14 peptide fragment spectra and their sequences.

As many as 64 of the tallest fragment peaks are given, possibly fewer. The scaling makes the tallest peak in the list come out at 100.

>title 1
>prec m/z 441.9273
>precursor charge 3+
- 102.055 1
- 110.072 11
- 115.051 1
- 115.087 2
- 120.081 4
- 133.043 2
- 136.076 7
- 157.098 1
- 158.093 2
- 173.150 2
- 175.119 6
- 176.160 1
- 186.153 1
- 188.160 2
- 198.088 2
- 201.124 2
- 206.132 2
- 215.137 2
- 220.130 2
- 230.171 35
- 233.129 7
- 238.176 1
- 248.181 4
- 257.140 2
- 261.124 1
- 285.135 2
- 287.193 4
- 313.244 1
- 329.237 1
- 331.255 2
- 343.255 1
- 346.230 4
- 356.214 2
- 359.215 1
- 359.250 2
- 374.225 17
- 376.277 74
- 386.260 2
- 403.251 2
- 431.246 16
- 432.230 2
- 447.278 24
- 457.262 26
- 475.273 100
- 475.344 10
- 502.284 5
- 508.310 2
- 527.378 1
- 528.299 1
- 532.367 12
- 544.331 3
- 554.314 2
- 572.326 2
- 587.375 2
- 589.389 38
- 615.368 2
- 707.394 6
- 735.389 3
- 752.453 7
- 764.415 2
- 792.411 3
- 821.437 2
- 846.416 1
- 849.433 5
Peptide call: [TMT6plex]-GSTPYGGVK[TMT6plex]
P(correct): 0.99
Modified residues: a TMT 6/10/11-plex tag on the N-terminus and a TMT 6/10/11-plex tag on K9; Cleavages seen: 8 of 8; From protein: Acetyl-CoA acetyltransferase, mitochondrial (ACAT1, P24752)
Marked peaks: 115.051: int GG; 136.076: imm Y; 157.098: int GV; 230.171: intact tag; 233.129: int PY-CO; 238.176: y2^2+; 261.124: int PY; 287.193: b1; 346.230: a2; 356.214: b2-H2O; 359.250: y1-NH3; 374.225: b2; 376.277: y1; 447.278: a3; 457.262: b3-H2O; 475.273: b3; 475.344: y2; 532.367: y3; 544.331: a4; 554.314: b4-H2O; 572.326: b4; 589.389: y4; 707.394: a5; 735.389: b5; 752.453: y5; 764.415: a6; 792.411: b6; 821.437: a7; 849.433: b7

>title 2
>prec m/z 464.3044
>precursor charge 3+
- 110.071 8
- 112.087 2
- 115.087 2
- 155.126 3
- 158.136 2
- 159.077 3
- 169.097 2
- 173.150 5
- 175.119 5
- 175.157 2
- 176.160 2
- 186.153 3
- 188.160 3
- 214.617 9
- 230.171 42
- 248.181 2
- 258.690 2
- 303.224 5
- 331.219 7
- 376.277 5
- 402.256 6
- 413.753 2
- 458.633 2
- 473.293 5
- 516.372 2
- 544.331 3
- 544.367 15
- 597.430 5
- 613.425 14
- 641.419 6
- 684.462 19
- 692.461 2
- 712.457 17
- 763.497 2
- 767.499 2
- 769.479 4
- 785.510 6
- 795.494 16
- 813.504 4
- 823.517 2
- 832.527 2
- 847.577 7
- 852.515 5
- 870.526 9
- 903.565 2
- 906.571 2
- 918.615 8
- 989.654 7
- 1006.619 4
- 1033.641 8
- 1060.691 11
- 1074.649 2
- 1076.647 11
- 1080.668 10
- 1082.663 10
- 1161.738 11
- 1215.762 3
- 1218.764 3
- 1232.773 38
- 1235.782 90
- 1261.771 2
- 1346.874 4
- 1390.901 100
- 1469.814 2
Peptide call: [TMT6plex]-TAAAGGK[TMT6plex]K[TMT6plex]
P(correct): 0.90
Modified residues: a TMT 6/10/11-plex tag on the N-terminus, a TMT 6/10/11-plex tag on K7 and a TMT 6/10/11-plex tag on K8; Cleavages seen: 5 of 7; From protein: Histone H1.10 (H1-10, Q92522)
Marked peaks: 230.171: intact tag; 303.224: a1; 331.219: b1; 376.277: y1; 402.256: b2; 458.633: p-NH3^3+; 473.293: b3; 544.331: b4; 847.577: y4; 918.615: y5; 989.654: y6; 1060.691: y7; 1390.901: p

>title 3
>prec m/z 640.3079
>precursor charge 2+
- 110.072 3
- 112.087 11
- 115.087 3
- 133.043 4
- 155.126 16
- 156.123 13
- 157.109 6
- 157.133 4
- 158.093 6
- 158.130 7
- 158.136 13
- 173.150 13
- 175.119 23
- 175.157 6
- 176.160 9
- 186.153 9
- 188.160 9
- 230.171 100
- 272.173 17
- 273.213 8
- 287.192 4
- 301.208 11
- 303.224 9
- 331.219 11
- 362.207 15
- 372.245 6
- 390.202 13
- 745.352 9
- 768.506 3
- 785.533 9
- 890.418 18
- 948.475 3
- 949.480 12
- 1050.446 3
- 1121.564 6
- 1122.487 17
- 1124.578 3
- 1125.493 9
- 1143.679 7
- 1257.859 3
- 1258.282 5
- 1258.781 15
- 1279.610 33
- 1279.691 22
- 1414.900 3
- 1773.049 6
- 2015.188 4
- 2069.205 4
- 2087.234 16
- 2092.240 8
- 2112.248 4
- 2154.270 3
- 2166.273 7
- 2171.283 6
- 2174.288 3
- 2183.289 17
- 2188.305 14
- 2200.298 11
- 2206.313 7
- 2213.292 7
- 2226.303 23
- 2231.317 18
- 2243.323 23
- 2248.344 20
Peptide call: [TMT6plex]-C[Carbamidomethyl]PSNGLC[Carbamidomethyl]SR
P(correct): 0.90
Modified residues: a TMT 6/10/11-plex tag on the N-terminus, carbamidomethylation on C1 and carbamidomethylation on C7; Cleavages seen: 3 of 8; From protein: TM2 domain-containing protein 3 (TM2D3, Q9BRN9)
Marked peaks: 112.087: imm R-NH3; 133.043: imm C(cam); 157.109: y1-H2O; 158.093: y1-NH3; 175.119: y1; 230.171: intact tag; 362.207: a1; 390.202: b1; 745.352: b5; 890.418: y8; 1279.610: p

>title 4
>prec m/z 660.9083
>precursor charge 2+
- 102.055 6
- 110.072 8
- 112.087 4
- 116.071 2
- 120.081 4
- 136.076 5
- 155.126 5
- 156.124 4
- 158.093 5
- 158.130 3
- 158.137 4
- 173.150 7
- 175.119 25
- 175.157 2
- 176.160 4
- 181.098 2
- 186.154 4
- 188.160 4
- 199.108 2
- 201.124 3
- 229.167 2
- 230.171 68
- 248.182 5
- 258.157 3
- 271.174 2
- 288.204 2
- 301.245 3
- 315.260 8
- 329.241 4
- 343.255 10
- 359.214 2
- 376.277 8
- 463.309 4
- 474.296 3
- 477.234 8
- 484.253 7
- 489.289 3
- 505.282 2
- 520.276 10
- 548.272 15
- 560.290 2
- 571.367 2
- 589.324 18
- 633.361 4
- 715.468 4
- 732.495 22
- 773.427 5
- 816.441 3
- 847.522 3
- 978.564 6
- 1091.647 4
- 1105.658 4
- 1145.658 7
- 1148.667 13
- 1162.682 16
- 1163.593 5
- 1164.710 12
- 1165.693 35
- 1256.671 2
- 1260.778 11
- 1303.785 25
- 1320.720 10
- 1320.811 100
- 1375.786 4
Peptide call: [TMT6plex]-LMDIK[TMT6plex]SR
P(correct): 0.95
Modified residues: a TMT 6/10/11-plex tag on the N-terminus and a TMT 6/10/11-plex tag on K5; Cleavages seen: 4 of 6; From protein: Keratin, type I cytoskeletal 19 (KRT19, P08727)
Marked peaks: 112.087: imm R-NH3; 158.093: y1-NH3; 175.119: y1; 230.171: intact tag; 315.260: a1; 343.255: b1; 474.296: b2; 589.324: b3; 715.468: y4-NH3; 732.495: y4; 847.522: y5; 978.564: y6; 1320.811: p

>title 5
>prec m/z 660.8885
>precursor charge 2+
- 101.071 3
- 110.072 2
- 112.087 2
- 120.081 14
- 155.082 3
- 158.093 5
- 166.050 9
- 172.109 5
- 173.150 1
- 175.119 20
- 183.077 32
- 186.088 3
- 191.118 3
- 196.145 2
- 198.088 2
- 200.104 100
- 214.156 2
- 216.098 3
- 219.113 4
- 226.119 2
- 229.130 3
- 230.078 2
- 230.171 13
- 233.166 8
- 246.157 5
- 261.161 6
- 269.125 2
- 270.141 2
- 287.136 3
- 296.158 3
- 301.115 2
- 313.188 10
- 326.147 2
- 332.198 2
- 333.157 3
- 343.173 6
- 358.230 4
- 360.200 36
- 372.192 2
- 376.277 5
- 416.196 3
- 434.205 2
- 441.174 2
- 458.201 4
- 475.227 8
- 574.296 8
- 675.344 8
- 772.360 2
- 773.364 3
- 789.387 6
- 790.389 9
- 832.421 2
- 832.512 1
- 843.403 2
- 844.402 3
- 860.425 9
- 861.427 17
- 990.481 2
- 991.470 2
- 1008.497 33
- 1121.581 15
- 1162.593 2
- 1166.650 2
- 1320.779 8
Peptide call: [TMT6plex]-QMSGAQIK[TMT6plex]
P(correct): 0.90
Modified residues: a TMT 6/10/11-plex tag on the N-terminus and a TMT 6/10/11-plex tag on K8; Cleavages seen: 4 of 7
Marked peaks: 101.071: imm Q; 230.171: intact tag; 358.230: b1; 376.277: y1; 832.421: b6; 832.512: y6; 1320.779: p

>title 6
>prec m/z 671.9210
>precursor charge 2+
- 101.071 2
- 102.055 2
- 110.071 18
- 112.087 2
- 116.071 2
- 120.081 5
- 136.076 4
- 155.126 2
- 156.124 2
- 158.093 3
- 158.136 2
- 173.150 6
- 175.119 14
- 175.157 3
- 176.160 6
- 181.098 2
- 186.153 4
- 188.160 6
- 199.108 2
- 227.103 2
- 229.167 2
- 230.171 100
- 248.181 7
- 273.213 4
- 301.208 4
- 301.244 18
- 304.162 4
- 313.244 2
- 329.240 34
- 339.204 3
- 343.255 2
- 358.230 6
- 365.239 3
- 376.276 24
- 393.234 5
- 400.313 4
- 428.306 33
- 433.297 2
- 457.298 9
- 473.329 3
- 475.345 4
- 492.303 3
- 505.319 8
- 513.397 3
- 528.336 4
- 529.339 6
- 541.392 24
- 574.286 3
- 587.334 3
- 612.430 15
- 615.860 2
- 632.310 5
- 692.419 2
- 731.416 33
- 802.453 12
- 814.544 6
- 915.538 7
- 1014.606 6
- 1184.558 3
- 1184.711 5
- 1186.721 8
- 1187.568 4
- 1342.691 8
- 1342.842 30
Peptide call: [TMT6plex]-VVLAPEEK[TMT6plex]
P(correct): 0.99
Modified residues: a TMT 6/10/11-plex tag on the N-terminus and a TMT 6/10/11-plex tag on K8; Cleavages seen: 6 of 7
Marked peaks: 102.055: imm E; 230.171: intact tag; 301.244: a1; 329.240: b1; 376.276: y1; 400.313: a2; 428.306: b2; 505.319: y2; 513.397: a3; 541.392: b3; 612.430: b4; 731.416: y4; 802.453: y5; 915.538: y6; 1014.606: y7; 1342.842: p

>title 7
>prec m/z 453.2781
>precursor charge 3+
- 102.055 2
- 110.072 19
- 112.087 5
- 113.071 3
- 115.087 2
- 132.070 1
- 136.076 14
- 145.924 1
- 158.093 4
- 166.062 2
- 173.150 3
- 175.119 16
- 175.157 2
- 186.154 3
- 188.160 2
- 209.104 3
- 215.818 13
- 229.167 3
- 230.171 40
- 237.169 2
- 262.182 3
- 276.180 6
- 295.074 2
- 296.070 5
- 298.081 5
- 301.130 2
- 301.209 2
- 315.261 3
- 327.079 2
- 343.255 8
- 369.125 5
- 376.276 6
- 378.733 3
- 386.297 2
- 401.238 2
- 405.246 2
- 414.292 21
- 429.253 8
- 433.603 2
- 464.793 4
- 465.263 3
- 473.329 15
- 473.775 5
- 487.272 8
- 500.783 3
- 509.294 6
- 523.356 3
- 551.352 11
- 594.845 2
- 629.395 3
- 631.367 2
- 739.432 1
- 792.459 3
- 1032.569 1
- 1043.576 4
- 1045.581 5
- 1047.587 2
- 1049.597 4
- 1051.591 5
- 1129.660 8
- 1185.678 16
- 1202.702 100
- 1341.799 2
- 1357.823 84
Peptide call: [TMT6plex]-AEGIREPK[TMT6plex]
P(correct): 0.90
Modified residues: a TMT 6/10/11-plex tag on the N-terminus and a TMT 6/10/11-plex tag on K8; Cleavages seen: 6 of 7; From protein: 28S rRNA (cytosine(4447)-C(5))-methyltransferase (NOP2, P46087)
Marked peaks: 102.055: imm E; 112.087: imm R-NH3; 230.171: intact tag; 237.169: y2^2+; 301.209: b1; 376.276: y1; 378.733: b5^2+; 464.793: y6^2+; 473.329: y2; 487.272: b3; 739.432: b5-NH3; 1357.823: p

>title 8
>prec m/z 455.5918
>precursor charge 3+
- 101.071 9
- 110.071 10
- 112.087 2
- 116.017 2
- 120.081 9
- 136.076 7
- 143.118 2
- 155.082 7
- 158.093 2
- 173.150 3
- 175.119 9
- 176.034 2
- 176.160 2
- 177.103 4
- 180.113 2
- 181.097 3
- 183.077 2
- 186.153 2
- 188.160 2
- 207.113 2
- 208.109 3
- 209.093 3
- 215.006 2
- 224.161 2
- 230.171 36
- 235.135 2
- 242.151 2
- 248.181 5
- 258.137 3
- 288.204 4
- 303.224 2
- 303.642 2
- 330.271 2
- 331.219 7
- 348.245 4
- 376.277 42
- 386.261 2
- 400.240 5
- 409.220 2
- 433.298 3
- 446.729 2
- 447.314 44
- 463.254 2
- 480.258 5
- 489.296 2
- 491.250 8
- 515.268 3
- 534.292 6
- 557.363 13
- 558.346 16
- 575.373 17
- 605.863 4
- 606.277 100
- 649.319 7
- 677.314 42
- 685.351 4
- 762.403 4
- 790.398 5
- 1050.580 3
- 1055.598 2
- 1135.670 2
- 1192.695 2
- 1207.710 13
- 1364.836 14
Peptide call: [TMT6plex]-TC[Carbamidomethyl]DALQAK[TMT6plex]
P(correct): 0.99
Modified residues: a TMT 6/10/11-plex tag on the N-terminus, carbamidomethylation on C2 and a TMT 6/10/11-plex tag on K8; Cleavages seen: 7 of 7; From protein: NAD(P) transhydrogenase, mitochondrial (NNT, Q13423)
Marked peaks: 101.071: imm Q; 224.161: y2^2+; 230.171: intact tag; 242.151: int LQ; 303.224: a1; 331.219: b1; 376.277: y1; 447.314: y2; 463.254: a2; 491.250: b2; 557.363: y3-H2O; 558.346: y3-NH3; 575.373: y3; 606.277: b3; 649.319: a4; 677.314: b4; 762.403: a5; 790.398: b5

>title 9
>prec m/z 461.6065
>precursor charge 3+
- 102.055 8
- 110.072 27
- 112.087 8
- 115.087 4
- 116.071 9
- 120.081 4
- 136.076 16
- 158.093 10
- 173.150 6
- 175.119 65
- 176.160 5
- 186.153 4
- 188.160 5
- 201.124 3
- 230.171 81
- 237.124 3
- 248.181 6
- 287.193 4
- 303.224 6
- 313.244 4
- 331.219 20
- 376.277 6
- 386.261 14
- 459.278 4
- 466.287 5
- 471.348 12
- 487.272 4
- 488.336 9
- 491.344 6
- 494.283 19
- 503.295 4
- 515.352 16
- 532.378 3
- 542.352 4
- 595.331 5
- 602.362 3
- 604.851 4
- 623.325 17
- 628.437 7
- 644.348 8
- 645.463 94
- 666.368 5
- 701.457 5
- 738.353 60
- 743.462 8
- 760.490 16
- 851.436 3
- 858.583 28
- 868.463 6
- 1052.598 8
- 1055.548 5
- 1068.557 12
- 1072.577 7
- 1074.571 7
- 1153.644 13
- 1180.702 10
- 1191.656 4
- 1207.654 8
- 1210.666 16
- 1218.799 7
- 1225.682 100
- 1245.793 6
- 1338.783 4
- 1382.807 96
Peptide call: [TMT6plex]-TYEDLK[TMT6plex]R
P(correct): 0.99
Modified residues: a TMT 6/10/11-plex tag on the N-terminus and a TMT 6/10/11-plex tag on K6; Cleavages seen: 6 of 6; From protein: Splicing factor 3A subunit 3 (SF3A3, Q12874)
Marked peaks: 102.055: imm E; 112.087: imm R-NH3; 136.076: imm Y; 158.093: y1-NH3; 175.119: y1; 230.171: intact tag; 303.224: a1; 331.219: b1; 466.287: a2; 494.283: b2; 515.352: y2-NH3; 532.378: y2; 595.331: a3; 604.851: b6^2+; 623.325: b3; 628.437: y3-NH3; 645.463: y3; 738.353: b4; 743.462: y4-NH3; 760.490: y4; 851.436: b5; 1052.598: y6; 1382.807: p

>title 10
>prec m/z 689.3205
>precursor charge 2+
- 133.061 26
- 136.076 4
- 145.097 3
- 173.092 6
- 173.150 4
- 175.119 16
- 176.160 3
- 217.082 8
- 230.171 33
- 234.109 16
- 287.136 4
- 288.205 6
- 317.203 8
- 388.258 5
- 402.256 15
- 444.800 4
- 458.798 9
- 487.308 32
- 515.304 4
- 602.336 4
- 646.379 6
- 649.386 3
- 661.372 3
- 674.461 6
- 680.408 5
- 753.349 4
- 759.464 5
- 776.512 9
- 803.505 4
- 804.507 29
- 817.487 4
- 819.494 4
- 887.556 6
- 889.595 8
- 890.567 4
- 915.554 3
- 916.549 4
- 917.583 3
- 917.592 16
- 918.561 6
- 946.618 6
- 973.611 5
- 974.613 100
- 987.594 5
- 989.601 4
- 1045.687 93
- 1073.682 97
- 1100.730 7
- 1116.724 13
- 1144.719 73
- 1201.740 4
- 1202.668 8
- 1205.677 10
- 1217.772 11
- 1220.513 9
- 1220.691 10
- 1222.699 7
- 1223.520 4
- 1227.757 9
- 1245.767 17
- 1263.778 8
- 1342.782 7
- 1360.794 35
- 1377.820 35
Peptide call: [TMT6plex]-SMMSSYTADR
P(correct): 0.90
Modified residues: a TMT 6/10/11-plex tag on the N-terminus; Cleavages seen: 3 of 9; From protein: Protein SON (SON, P18583)
Marked peaks: 136.076: imm Y; 175.119: y1; 230.171: intact tag; 317.203: b1; 753.349: b5

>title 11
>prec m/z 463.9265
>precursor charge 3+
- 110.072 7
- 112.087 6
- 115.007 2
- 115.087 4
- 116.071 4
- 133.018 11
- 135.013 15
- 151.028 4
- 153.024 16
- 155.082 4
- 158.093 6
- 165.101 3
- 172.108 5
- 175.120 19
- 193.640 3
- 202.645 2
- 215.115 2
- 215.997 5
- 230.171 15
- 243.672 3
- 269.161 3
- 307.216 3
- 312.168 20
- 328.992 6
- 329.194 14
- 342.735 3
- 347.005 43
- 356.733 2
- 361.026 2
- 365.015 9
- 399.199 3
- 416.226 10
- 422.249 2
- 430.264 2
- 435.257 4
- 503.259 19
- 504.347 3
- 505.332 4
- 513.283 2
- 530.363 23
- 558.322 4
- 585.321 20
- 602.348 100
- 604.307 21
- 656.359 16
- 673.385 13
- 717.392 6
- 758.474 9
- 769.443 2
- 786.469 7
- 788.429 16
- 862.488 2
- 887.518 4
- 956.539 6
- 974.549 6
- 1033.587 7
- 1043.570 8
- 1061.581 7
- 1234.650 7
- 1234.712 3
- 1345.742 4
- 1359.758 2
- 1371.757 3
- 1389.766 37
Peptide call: [TMT6plex]-RTDALTSSPGR
P(correct): 0.99
Modified residues: a TMT 6/10/11-plex tag on the N-terminus; Cleavages seen: 8 of 10; From protein: DNA replication licensing factor MCM2 (MCM2, P49736)
Marked peaks: 112.087: imm R-NH3; 155.082: int PG; 158.093: y1-NH3; 165.101: y3^2+; 175.120: y1; 193.640: b1^2+; 215.115: y2-NH3; 230.171: intact tag; 312.168: y3-NH3; 329.194: y3; 399.199: y4-NH3; 416.226: y4; 435.257: b6-H2O^2+; 503.259: y5; 585.321: b3-NH3; 602.348: b3; 604.307: y6; 656.359: b4-NH3; 673.385: b4; 717.392: y7; 758.474: a5; 769.443: b5-NH3; 786.469: b5; 788.429: y8; 887.518: b6; 956.539: b7-H2O; 974.549: b7; 1033.587: a8; 1043.570: b8-H2O; 1061.581: b8; 1389.766: p

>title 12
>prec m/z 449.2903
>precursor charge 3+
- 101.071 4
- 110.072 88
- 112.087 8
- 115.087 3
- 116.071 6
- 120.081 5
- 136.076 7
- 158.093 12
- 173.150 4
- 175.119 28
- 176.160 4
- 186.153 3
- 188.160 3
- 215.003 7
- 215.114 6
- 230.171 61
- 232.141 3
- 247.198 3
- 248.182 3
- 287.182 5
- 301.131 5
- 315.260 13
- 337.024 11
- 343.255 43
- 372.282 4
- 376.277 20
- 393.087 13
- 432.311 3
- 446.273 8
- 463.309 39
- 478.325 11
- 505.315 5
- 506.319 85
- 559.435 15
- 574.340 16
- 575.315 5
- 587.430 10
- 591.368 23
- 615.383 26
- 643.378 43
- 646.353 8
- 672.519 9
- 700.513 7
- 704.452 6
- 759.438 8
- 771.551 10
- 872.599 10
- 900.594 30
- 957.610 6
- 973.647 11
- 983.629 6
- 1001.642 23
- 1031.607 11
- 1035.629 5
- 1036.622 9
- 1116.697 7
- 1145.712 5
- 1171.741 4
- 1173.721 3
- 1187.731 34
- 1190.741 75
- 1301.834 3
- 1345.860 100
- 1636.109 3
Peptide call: [TMT6plex]-K[TMT6plex]LAETLGR
P(correct): 0.99
Modified residues: a TMT 6/10/11-plex tag on the N-terminus and a TMT 6/10/11-plex tag on K1; Cleavages seen: 7 of 7; From protein: LIM and senescent cell antigen-like-containing domain protein 1 (LIMS1, P48059)
Marked peaks: 112.087: imm R-NH3; 158.093: y1-NH3; 175.119: y1; 215.114: y2-NH3; 230.171: intact tag; 232.141: y2; 446.273: y4; 559.435: a1; 575.315: y5; 587.430: b1; 646.353: y6; 672.519: a2; 700.513: b2; 759.438: y7; 771.551: b3; 872.599: a4; 900.594: b4; 973.647: a5; 983.629: b5-H2O; 1001.642: b5; 1171.741: b7; 1345.860: p

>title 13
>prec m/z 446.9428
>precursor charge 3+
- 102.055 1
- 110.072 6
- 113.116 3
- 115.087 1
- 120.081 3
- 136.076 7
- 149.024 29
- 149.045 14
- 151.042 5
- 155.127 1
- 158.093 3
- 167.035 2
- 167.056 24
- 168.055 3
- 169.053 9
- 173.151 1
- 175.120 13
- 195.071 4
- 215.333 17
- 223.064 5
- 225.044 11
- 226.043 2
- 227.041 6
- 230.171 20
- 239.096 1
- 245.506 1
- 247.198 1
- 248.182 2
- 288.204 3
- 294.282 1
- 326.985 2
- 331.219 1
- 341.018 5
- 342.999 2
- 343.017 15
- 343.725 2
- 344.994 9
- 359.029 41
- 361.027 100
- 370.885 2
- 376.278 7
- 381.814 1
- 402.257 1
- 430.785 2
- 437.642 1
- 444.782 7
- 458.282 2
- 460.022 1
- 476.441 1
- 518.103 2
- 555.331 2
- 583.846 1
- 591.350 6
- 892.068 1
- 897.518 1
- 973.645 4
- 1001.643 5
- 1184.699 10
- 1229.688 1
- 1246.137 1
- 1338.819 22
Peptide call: [TMT6plex]-TAEK[TMT6plex]LYR
P(correct): 0.90
Modified residues: a TMT 6/10/11-plex tag on the N-terminus and a TMT 6/10/11-plex tag on K4; Cleavages seen: 5 of 6; From protein: GTPase-activating protein and VPS9 domain-containing protein 1 (GAPVD1, Q14C86)
Marked peaks: 102.055: imm E; 136.076: imm Y; 158.093: y1-NH3; 175.120: y1; 230.171: intact tag; 331.219: b1; 402.257: b2; 444.782: b4^2+; 973.645: a5; 1001.643: b5; 1338.819: p

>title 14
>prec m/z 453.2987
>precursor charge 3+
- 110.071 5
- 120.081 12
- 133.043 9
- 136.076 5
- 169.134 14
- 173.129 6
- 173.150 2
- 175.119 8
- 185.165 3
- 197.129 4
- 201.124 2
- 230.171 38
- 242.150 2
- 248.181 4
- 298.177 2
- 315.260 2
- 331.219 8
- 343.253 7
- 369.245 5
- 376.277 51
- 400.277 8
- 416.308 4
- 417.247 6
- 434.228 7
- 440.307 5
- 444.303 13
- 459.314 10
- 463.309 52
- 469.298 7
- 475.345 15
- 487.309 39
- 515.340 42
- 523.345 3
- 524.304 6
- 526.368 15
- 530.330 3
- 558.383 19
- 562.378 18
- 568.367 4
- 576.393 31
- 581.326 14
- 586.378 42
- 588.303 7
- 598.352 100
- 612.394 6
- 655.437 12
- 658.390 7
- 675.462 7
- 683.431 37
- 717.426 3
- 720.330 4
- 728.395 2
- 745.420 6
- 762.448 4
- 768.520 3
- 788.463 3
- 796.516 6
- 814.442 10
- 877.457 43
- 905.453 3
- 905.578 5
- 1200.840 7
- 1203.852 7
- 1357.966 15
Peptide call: [TMT6plex]-LGSVPVTVK[TMT6plex]
P(correct): 0.99
Modified residues: a TMT 6/10/11-plex tag on the N-terminus and a TMT 6/10/11-plex tag on K9; Cleavages seen: 8 of 8; From protein: TRPM8 channel-associated factor 1 (TCAF1, Q9Y4C2)
Marked peaks: 230.171: intact tag; 298.177: int PVT; 315.260: a1; 343.253: b1; 376.277: y1; 400.277: b2; 459.314: a3; 469.298: b3-H2O; 475.345: y2; 487.309: b3; 558.383: y3-H2O; 568.367: b4-H2O; 576.393: y3; 586.378: b4; 655.437: a5; 675.462: y4; 683.431: b5

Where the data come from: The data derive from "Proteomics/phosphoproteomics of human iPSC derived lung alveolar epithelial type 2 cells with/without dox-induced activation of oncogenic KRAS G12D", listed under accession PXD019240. Taxon: Homo sapiens. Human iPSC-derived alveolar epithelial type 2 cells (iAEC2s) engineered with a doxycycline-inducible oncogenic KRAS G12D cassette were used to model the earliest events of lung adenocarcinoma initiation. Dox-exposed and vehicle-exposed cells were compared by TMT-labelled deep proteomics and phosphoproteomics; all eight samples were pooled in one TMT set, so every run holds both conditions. For digestion, trypsin was used. For these measurements the instrument was Q Exactive HF-X. Processing: isotope clusters collapsed and converted to charge 1; other peaks left as measured.